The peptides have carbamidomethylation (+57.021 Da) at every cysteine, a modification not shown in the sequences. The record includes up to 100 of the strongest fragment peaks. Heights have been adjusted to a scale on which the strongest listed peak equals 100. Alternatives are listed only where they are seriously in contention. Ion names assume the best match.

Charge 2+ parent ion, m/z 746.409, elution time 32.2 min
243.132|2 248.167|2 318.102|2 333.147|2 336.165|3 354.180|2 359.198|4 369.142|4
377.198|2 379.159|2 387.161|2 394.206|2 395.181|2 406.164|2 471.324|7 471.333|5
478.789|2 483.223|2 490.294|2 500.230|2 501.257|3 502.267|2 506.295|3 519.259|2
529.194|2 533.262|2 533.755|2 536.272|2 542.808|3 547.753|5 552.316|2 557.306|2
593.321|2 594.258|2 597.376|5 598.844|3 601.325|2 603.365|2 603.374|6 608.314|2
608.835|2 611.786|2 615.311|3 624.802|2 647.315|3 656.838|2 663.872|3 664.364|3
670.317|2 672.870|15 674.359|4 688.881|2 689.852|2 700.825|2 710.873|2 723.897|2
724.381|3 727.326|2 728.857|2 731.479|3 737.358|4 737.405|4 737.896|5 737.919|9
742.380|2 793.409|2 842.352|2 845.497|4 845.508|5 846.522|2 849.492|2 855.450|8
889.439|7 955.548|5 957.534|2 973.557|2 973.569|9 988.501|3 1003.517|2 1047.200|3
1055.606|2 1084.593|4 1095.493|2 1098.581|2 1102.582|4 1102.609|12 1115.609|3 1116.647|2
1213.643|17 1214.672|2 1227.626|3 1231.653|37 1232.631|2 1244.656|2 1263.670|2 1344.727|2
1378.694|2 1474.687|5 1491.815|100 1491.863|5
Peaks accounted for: 359.198 -> y3-H2O, 377.198 -> y3, 490.294 -> y4, 542.808 -> y9-H2O++, 603.374 -> y5, 647.315 -> b5, 663.872 -> y11-H2O++, 664.364 -> y11-NH3++, 672.870 -> y11++, 731.479 -> y6, 737.405 -> precursor-H2O++, 737.896 -> precursor-NH3++, 845.508 -> y7, 889.439 -> b7, 955.548 -> y8-H2O, 973.569 -> y8, 1084.593 -> y9-H2O, 1098.581 -> b9-NH3, 1102.609 -> y9, 1115.609 -> b9, 1213.643 -> y10-H2O, 1227.626 -> b10-NH3, 1231.653 -> y10, 1244.656 -> b10, 1344.727 -> y11, 1491.815 -> precursor
Shortlist:
1. FLEQ(deam)QNKLLETK [high, 99%]
PTMs: deamidation on Q4
Observed mass: 1490.803 Da

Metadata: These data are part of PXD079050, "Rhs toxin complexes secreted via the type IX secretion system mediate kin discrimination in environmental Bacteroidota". Derived from Chryseobacterium nematophagum. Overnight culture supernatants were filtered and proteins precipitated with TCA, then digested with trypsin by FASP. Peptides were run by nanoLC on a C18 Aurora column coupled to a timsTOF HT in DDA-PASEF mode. Sample conditions: material: culture supernatant (secreted proteins); genotype: wild type; time: overnight culture; extract: TCA precipitation. Protein digestion was performed with trypsin. Source instrument: timsTOF HT.